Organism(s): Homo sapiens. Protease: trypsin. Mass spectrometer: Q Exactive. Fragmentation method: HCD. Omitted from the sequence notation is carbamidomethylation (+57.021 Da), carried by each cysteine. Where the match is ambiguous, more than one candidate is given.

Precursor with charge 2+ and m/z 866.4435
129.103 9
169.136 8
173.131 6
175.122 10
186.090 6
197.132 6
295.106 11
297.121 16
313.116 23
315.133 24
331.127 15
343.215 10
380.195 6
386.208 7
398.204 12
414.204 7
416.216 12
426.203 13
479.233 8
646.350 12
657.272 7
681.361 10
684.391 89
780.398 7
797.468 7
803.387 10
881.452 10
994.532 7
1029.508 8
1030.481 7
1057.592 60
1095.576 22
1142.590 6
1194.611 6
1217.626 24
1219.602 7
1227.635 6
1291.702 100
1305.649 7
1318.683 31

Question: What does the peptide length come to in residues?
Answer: Residue count: 15.

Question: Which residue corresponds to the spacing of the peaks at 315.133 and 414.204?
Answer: A difference of 99.071 is observed; it matches valine (V), residue mass 99.068.

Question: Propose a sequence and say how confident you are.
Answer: EGQVTCPYLPPFPAR
Conf.: 99%

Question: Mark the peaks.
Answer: 175.122: y1; 186.090: internal GQ; 297.121: b3-H2O; 315.133: b3; 343.215: y3; 386.208: a4; 414.204: b4; 657.272: b6-H2O; 684.391: y6; 797.468: y7; 1030.481: b9-H2O; 1057.592: y9; 1217.626: y10; 1318.683: y11